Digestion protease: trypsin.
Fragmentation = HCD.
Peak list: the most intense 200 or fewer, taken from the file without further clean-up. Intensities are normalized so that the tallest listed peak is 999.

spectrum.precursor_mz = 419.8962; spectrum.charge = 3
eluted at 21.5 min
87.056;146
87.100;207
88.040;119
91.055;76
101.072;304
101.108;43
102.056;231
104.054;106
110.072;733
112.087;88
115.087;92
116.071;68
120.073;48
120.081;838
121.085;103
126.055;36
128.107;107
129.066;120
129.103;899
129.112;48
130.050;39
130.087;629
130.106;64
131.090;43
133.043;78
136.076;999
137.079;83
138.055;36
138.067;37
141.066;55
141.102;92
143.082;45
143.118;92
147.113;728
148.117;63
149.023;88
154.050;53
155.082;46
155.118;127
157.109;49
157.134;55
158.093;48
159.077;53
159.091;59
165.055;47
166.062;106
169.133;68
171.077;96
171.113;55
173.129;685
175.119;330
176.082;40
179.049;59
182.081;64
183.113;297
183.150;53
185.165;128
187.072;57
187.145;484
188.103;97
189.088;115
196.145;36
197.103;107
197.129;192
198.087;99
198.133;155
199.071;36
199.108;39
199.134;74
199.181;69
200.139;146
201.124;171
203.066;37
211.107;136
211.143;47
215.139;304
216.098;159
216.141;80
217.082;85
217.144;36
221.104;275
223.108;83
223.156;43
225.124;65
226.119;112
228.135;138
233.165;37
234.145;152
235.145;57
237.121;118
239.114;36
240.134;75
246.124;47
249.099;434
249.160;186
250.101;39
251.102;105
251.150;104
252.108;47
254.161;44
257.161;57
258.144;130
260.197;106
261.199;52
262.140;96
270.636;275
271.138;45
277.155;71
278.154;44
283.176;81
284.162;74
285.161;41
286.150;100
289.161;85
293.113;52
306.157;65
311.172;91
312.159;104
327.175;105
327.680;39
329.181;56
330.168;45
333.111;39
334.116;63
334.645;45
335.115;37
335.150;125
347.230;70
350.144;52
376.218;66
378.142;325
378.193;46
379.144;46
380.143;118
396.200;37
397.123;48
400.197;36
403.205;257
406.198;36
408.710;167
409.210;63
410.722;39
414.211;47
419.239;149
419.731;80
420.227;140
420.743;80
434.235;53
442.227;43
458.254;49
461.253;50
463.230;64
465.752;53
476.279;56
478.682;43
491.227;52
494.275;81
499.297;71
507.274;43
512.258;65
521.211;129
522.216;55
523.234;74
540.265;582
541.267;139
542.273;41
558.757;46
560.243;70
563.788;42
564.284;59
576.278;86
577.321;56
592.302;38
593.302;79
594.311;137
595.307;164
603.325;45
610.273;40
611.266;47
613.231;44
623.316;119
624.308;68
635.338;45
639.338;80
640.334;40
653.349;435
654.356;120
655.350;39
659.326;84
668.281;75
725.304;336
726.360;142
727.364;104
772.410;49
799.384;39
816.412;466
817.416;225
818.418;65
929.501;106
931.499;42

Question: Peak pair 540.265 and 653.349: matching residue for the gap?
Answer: The two peaks differ by 113.084; this matches leucine or isoleucine (L/I), residue mass 113.084.

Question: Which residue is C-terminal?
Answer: Arginine, i.e. R.

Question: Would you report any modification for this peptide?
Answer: No, none.

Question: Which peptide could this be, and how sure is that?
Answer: LNTLYLHNNR
Certainty: confident
Alternatives: nothing close

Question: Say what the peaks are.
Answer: 87.056 (imm N), 110.072 (imm H), 112.087 (imm R-NH3), 129.112 (imm R), 136.076 (imm Y), 137.079 (imm Y 13C), 157.109 (y1-H2O), 158.093 (y1-NH3), 175.119 (y1), 200.139 (a2), 211.107 (b2-NH3), 228.135 (b2), 270.636 (y4(2+)), 271.138 (y4(2+) 13C), 289.161 (y2), 311.172 (b3-H2O), 312.159 (b3-NH3), 327.175 (y5(2+)), 327.680 (y5(2+) 13C), 329.181 (b3), 400.197 (y6-NH3(2+)), 403.205 (y3), 408.710 (y6(2+)), 409.210 (y6(2+) 13C), 414.211 (int(YLH)), 523.234 (y4-NH3), 540.265 (y4), 541.267 (y4 13C), 542.273 (y4 13C2), 563.788 (y9-H2O(2+)), 564.284 (y9-NH3(2+)), 653.349 (y5), 654.356 (y5 13C), 799.384 (y6-NH3), 816.412 (y6), 817.416 (y6 13C), 818.418 (y6 13C2), 929.501 (y7)

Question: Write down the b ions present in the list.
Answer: b2 and b3.